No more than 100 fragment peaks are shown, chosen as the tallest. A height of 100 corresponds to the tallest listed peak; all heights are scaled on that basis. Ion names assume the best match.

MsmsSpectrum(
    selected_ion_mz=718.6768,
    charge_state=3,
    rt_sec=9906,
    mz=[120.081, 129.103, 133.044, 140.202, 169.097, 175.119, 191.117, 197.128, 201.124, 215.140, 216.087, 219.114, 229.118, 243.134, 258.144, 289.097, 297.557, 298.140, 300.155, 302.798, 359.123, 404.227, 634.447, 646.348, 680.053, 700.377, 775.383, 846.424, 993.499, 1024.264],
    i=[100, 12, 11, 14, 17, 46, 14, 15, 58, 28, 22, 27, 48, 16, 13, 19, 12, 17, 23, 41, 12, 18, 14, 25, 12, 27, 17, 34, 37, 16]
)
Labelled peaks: 120.081 immonium F | 133.044 immonium C(cam) | 169.097 internal-PA | 175.119 y(1) | 191.117 internal-FA-CO | 201.124 internal-LS | 215.140 a(2) | 219.114 internal-FA | 243.134 b(2) | 289.097 internal-C[+57.0215]Q | 298.140 internal-PAE | 404.227 y(3) | 646.348 y(5) | 775.383 y(6) | 846.424 y(7) | 993.499 y(8)
Top candidate: ELSPAEFC[+57.0215]QVFAEIEQTR
Reliability: very likely, 90%
Elemental formula: C94H144N24O32S
Precursor mass error: -0.6 ppm
Matched intensity: 63%
Backbone bonds with an ion: 7 of 17
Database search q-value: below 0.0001
Protein match: Dihydrofolate synthase/folylpolyglutamate synthase (folC, B4EZF4)
Protein's organism: Proteus mirabilis
Neutral mass: 2153.009 Da
Order not shown by the fragments: E1-L2, S3-V10, I14-E15, Q16-T17

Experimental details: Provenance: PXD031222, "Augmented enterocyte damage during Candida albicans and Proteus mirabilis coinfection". Species in the dataset: Candida albicans and Proteus mirabilis HI4320. The proteins had been digested by trypsin. Acquired on Q Exactive HF.